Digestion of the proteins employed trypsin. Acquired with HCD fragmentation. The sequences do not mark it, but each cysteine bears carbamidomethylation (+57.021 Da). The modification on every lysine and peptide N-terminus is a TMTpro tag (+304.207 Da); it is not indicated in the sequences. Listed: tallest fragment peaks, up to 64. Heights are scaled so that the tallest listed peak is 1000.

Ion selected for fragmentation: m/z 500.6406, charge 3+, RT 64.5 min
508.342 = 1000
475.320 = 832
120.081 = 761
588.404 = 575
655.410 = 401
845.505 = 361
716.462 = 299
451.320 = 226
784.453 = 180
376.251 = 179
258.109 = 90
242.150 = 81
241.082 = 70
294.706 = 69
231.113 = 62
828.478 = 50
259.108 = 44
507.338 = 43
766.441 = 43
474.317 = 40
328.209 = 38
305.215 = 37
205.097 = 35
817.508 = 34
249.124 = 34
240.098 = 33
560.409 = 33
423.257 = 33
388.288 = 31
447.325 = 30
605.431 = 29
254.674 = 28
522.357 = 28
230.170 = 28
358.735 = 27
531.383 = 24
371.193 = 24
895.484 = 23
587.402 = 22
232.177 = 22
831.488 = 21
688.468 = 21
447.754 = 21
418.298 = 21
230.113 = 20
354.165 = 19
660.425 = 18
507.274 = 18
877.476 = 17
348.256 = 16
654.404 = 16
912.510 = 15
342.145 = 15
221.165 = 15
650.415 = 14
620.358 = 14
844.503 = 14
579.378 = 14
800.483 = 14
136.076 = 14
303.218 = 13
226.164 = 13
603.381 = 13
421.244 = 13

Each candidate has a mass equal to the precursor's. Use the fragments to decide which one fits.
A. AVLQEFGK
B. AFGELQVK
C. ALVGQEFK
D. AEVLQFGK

The answer is A.

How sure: very strong, 99%
Interpreted peaks:
- 451.320: y1
- 226.164: y1++
- 508.342: y2
- 254.674: y2++
- 655.410: y3
- 328.209: y3++
- 784.453: y4
- 912.510: y5
- 376.251: b1
- 475.320: b2
- 588.404: b3
- 716.462: b4
- 845.505: b5
- 766.441: y4-H2O
- 895.484: y5-NH3
- 447.754: y5-H2O++
- 828.478: b5-NH3
- 348.256: a1
- 447.325: a2
- 560.409: a3
- 688.468: a4
- 817.508: a5
- 205.097: FG internal
- 230.113: QE-CO internal
- 240.098: QE-H2O internal
- 242.150: LQ internal
- 258.109: QE internal
- 371.193: LQE internal
- 120.081: imm F
- 305.215: cleaved tag